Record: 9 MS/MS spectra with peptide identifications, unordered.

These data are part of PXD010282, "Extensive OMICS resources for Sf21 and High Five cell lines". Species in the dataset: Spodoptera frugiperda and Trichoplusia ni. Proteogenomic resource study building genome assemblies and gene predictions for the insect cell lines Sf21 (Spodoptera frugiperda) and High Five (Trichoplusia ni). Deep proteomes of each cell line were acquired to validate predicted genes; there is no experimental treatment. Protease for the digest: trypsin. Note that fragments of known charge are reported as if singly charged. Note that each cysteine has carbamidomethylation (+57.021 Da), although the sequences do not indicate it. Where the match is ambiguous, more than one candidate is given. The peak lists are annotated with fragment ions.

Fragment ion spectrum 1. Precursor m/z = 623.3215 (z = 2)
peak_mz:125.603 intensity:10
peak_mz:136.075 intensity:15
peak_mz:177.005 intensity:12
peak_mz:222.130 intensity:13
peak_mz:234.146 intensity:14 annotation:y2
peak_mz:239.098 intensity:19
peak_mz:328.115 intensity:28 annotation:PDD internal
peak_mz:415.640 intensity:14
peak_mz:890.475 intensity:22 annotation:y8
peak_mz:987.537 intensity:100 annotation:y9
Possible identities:
#1 [-17.0265]-QFPDDVTLLSK [0.90]
PTMs: cyclisation to pyroglutamate on the N-terminus
Calculated mass: 1244.6289 Da
Matched intensity: 66%
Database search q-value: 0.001
Measured neutral mass: 1244.628 Da
Stretches of unproven order: Q1-F2, D4-L9, S10-K11

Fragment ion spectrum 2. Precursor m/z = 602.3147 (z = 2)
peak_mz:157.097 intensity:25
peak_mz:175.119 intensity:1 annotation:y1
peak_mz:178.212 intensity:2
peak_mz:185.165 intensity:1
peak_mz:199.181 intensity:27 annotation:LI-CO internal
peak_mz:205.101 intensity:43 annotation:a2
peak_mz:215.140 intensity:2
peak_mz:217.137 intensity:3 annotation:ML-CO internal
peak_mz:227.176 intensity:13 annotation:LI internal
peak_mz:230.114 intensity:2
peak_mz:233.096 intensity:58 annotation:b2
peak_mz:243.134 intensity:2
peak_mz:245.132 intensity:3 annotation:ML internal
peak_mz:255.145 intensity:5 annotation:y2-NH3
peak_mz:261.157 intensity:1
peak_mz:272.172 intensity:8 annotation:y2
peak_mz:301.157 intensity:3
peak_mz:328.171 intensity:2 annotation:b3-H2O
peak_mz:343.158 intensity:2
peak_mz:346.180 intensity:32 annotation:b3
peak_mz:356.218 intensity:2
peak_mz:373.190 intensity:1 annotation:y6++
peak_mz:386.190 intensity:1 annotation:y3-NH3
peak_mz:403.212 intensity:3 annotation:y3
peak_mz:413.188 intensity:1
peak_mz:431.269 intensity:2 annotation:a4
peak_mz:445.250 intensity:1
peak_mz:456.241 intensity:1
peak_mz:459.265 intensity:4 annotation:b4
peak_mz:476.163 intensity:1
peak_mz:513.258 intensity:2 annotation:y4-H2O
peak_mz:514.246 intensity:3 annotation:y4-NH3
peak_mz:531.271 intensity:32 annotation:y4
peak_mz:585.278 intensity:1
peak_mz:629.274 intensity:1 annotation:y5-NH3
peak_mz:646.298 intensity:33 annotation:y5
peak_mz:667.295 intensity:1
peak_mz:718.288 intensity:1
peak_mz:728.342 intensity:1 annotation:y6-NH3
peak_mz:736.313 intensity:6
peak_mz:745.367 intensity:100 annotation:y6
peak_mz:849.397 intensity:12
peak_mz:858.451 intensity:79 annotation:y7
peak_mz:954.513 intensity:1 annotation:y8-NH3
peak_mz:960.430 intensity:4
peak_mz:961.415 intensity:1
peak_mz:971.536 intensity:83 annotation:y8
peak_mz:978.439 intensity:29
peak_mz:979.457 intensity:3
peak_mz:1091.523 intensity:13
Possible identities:
#1 TMLIVDQMPR [0.99]
PTMs: none
Calculated mass: 1202.6152 Da
Matched intensity: 82%
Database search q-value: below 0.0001
Measured neutral mass: 1202.615 Da
Stretches of unproven order: T1-M2

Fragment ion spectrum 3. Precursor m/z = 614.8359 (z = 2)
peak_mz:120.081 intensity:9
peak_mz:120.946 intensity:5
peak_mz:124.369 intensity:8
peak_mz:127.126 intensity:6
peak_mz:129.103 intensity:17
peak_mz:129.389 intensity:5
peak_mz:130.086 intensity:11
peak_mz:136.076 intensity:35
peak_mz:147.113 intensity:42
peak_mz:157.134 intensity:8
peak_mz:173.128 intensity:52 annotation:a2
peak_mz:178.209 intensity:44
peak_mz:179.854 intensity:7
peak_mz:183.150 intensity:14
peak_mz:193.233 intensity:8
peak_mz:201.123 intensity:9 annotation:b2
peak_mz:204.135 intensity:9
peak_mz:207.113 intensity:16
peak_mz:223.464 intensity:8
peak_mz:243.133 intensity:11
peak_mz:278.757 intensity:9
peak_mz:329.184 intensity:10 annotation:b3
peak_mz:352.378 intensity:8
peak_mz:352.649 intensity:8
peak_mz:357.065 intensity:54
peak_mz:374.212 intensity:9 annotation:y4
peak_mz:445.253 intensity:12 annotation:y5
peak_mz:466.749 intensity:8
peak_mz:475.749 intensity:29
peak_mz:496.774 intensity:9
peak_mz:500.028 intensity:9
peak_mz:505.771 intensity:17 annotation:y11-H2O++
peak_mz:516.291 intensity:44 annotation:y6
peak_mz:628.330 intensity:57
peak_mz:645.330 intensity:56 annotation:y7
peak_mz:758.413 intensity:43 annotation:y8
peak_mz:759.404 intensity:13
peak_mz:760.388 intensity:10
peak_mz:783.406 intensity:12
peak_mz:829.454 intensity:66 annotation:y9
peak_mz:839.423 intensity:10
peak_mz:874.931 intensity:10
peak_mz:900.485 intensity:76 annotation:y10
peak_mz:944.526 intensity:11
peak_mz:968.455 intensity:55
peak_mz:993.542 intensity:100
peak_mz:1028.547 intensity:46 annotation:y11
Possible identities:
#1 TVQAALEAAAAGR [0.99]
PTMs: none
Calculated mass: 1227.6571 Da
Matched intensity: 39%
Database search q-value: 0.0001
Measured neutral mass: 1227.657 Da
Stretches of unproven order: T1-V2, A10-R13

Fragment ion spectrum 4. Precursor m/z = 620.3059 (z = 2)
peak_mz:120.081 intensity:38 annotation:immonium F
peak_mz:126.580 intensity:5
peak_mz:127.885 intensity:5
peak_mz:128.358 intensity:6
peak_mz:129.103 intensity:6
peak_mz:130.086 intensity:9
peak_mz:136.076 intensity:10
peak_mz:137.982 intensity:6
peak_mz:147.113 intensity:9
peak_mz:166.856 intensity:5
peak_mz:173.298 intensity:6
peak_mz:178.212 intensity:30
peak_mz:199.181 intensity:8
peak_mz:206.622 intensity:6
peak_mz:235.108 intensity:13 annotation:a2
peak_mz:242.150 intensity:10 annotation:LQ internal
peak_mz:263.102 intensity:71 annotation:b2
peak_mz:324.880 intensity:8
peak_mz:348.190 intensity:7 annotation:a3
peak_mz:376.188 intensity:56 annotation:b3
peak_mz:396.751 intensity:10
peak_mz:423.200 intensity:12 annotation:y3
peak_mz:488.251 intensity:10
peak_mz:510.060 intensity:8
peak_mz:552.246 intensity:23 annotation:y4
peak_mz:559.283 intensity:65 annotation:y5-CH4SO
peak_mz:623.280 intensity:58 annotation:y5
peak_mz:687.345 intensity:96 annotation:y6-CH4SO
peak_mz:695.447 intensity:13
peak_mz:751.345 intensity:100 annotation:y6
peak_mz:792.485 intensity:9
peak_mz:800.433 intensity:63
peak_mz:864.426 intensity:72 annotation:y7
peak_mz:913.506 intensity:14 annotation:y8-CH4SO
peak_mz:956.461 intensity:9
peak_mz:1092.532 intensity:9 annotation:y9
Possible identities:
#1 FDILQAETM[+15.9949]R [0.99]
PTMs: oxidation on M9
Calculated mass: 1238.5965 Da
Matched intensity: 72%
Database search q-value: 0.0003
Measured neutral mass: 1238.597 Da
Stretches of unproven order: T8-R10

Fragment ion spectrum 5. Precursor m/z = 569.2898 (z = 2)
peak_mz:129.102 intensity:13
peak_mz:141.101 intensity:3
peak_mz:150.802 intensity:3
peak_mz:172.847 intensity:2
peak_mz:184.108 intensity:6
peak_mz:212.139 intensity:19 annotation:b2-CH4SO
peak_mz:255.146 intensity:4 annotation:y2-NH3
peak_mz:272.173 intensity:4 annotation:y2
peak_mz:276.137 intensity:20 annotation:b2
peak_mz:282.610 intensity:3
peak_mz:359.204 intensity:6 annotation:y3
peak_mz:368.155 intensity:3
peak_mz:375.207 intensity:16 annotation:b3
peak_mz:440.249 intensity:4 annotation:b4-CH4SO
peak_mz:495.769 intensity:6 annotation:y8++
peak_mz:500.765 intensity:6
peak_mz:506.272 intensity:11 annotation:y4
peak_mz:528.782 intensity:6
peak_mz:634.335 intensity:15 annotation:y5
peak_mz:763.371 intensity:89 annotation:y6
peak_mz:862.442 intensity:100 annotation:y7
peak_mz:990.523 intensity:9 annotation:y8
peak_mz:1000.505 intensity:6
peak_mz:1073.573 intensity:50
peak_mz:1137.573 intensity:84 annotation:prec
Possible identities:
#1 M[+15.9949]KVEQFSPR [0.99]
PTMs: oxidation on M1
Calculated mass: 1136.5648 Da
Matched intensity: 80%
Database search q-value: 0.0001
Measured neutral mass: 1136.565 Da
Stretches of unproven order: P8-R9

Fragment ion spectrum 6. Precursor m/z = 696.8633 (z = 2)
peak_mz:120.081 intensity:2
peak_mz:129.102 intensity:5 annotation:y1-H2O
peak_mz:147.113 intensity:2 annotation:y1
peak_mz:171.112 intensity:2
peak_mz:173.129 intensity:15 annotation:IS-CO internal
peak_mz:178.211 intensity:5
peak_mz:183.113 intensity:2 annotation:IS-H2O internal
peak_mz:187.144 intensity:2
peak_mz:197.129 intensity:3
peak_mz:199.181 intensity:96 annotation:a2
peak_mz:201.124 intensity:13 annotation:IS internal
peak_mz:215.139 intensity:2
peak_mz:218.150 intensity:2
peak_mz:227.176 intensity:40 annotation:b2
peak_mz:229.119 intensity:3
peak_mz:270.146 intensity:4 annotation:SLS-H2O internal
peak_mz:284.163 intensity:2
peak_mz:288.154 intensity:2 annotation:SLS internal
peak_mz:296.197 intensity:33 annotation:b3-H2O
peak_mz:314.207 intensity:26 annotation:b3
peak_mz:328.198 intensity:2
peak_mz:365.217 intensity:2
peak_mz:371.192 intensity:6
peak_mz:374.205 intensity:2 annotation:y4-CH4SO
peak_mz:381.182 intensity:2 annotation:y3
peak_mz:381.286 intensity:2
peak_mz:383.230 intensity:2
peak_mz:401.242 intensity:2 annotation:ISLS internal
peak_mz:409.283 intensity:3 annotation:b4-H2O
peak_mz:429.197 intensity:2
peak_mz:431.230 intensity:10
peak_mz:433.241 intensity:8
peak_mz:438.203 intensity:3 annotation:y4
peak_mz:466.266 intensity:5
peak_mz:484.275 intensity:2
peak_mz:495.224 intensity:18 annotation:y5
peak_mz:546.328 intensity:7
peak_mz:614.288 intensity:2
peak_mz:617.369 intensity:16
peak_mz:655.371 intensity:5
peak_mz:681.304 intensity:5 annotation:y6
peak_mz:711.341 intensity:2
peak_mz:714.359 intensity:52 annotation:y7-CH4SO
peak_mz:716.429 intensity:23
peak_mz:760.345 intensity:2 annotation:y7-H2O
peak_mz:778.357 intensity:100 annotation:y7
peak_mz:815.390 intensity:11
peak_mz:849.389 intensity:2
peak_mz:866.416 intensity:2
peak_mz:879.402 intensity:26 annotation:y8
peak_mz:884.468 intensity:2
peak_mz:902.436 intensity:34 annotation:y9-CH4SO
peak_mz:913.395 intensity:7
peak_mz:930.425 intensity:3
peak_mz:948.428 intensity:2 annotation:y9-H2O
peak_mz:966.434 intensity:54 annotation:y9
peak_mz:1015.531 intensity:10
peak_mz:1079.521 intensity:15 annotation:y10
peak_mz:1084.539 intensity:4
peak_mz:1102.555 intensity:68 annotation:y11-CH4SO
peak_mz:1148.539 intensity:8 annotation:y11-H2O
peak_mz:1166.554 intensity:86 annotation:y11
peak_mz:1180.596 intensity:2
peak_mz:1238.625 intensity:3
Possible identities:
#1 LISLSTPWGGSM[+15.9949]K [0.99]
PTMs: oxidation on M12
Calculated mass: 1391.7119 Da
Matched intensity: 82%
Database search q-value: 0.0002
Measured neutral mass: 1391.712 Da
Stretches of unproven order: S11-M12

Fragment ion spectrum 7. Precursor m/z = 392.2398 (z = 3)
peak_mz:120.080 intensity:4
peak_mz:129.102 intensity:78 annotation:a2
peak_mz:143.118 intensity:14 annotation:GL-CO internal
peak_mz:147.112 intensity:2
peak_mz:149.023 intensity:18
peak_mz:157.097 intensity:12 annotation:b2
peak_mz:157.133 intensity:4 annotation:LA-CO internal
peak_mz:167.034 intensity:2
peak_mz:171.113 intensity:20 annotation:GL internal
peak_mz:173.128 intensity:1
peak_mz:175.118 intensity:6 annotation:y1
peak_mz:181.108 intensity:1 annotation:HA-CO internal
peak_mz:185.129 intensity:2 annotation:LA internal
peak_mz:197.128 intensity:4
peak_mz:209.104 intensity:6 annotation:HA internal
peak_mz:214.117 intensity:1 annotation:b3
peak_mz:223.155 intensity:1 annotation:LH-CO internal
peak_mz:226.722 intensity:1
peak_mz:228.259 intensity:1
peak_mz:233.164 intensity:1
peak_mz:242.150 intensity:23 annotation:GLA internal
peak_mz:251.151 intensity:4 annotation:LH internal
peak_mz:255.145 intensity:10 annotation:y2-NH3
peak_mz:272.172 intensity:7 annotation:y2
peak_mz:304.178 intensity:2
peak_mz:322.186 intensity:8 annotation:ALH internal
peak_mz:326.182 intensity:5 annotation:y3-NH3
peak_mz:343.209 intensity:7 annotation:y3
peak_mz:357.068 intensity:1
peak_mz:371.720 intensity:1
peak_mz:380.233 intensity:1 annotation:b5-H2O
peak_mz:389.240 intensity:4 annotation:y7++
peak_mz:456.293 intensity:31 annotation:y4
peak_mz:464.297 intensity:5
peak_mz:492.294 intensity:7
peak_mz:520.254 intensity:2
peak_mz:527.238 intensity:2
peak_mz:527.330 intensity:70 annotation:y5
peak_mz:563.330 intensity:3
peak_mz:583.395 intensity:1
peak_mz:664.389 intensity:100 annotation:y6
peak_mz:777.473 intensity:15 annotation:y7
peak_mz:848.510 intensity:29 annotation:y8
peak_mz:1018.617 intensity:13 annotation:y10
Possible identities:
#1 GVGLALHALAPR [0.99]
PTMs: none
Calculated mass: 1173.6982 Da
Matched intensity: 89%
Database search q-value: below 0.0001
Measured neutral mass: 1173.698 Da
Stretches of unproven order: G1-V2

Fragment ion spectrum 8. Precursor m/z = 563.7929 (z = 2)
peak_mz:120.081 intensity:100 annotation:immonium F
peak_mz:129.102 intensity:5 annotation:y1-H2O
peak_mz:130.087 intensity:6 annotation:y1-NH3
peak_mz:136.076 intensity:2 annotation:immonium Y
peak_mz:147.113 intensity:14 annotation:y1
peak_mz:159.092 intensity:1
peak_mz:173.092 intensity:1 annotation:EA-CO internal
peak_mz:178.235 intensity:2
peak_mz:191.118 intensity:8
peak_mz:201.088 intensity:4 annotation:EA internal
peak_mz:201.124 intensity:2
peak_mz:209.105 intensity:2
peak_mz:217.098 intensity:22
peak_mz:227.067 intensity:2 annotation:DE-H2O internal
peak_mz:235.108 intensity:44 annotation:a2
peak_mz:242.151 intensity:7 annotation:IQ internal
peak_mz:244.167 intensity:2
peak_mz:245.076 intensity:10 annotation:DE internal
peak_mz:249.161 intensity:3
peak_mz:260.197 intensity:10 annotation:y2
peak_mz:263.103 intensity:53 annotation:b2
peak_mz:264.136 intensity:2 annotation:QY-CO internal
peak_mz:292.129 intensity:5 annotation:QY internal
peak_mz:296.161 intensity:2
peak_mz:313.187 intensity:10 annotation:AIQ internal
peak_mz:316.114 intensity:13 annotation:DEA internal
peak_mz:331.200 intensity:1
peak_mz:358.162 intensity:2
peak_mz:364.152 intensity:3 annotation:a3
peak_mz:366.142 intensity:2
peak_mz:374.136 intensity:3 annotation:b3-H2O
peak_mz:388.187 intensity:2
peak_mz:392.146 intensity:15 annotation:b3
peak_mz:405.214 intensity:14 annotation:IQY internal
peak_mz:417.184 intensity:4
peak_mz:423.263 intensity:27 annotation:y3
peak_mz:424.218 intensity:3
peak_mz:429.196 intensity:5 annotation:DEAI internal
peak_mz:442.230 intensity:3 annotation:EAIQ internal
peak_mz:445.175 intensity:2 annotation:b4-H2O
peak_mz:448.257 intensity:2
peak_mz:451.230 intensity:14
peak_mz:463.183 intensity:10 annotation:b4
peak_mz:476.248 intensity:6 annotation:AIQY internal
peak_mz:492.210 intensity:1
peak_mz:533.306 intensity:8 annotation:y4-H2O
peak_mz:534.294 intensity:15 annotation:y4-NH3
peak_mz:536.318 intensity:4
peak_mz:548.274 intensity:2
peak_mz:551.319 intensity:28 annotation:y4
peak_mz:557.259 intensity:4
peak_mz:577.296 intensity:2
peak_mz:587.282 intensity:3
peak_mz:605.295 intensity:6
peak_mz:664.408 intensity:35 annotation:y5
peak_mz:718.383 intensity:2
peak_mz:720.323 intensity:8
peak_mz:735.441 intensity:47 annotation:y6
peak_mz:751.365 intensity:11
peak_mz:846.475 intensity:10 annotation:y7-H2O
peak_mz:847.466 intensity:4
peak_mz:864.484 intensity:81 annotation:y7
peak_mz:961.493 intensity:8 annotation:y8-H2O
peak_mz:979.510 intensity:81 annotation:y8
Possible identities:
#1 FDEAIQYLK [0.99]
PTMs: none
Calculated mass: 1125.5706 Da
Matched intensity: 85%
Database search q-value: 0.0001
Measured neutral mass: 1125.571 Da
Stretches of unproven order: none

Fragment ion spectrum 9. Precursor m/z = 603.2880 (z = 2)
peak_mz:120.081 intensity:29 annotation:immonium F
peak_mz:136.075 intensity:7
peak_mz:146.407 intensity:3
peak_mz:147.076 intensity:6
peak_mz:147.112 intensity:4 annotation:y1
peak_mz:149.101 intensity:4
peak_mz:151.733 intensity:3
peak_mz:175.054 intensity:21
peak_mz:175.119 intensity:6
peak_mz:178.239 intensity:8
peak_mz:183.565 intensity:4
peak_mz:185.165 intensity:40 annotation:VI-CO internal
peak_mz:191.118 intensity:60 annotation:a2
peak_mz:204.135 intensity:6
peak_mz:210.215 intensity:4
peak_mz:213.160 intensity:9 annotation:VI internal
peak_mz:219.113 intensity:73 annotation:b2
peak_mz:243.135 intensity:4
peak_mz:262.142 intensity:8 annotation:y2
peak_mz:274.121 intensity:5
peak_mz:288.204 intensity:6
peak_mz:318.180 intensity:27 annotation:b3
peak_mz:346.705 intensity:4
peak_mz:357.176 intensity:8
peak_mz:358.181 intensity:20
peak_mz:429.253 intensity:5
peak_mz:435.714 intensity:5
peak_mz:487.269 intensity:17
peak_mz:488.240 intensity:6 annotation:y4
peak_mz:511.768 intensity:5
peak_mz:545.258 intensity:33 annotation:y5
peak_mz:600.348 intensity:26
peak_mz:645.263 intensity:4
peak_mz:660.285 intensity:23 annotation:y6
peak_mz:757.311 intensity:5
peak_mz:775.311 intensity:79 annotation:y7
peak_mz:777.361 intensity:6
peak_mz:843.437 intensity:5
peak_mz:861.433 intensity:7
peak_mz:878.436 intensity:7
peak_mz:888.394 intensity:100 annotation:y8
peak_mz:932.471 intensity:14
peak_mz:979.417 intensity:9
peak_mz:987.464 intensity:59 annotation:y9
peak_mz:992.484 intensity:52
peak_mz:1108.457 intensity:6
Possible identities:
#1 AFVIDDGPEDK [0.99]
PTMs: none
Calculated mass: 1204.5612 Da
Matched intensity: 65%
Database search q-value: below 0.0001
Measured neutral mass: 1204.561 Da
Stretches of unproven order: A1-F2, P8-E9